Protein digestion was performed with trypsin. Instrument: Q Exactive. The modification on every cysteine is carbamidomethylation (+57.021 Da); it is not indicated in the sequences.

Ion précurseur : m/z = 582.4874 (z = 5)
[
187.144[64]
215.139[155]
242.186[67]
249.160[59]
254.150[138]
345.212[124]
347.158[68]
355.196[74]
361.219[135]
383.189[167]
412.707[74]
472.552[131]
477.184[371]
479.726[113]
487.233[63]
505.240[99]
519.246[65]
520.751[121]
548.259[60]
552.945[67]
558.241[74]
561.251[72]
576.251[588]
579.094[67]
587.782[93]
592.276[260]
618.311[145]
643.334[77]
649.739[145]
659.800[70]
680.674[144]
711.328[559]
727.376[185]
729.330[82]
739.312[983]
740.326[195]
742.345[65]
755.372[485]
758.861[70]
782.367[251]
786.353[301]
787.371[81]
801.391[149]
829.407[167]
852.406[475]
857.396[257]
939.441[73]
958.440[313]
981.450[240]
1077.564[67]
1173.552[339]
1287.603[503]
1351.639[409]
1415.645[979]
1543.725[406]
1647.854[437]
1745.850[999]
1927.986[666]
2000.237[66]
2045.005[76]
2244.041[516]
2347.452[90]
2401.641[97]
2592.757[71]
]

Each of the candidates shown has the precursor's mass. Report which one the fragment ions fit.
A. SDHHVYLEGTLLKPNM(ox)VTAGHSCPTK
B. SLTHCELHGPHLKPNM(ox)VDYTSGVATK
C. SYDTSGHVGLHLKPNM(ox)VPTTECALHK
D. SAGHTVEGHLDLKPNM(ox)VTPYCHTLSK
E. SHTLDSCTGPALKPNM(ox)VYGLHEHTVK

Option: A; peptide: SDHHVYLEGTLLKPNM(ox)VTAGHSCPTK. The number of matched b and y ions is 21 for A, 0 for B, 2 for C, 2 for D and 0 for E.

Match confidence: secure
Marked peaks:
- y3, 345.21
- y4, 505.24
- y5, 592.28
- y6, 729.33
- y7, 786.35
- y8, 857.40
- y9, 958.44
- y9++, 479.73
- y12++, 659.80
- y13, 1415.65
- y13+++, 472.55
- y14, 1543.73
- y15+++, 552.95
- y18, 1927.99
- y18+++, 643.33
- b4, 477.18
- b5, 576.25
- b6, 739.31
- b7, 852.41
- b8, 981.45
- b20+++, 727.38
- y4-H2O, 487.23
- y6-H2O, 711.33
- y10-NH3++, 520.75
- y13-CH4SO, 1351.64
- b5-H2O, 558.24
- b10-H2O++, 561.25
- a5, 548.26
- internal TL-CO, 187.14
- internal TL, 215.14
- internal LK, 242.19